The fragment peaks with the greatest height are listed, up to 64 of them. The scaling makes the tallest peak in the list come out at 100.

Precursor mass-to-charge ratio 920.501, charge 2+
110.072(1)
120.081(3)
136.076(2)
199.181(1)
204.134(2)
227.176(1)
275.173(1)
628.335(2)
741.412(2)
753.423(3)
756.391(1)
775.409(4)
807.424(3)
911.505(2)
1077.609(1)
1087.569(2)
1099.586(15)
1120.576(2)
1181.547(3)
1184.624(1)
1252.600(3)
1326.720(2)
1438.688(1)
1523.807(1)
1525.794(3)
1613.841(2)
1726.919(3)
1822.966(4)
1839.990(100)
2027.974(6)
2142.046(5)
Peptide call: no confident match

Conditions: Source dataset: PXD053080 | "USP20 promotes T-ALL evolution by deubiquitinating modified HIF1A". Sample source (organism): Homo sapiens. Experimental condition: material: cell lysate immunoprecipitate; genotype: USP20-Flag overexpression; treatment: control IgG pull-down. Proteolysis: trypsin. Measured on Orbitrap Exploris 480. Note that fragments of known charge are reported as if singly charged.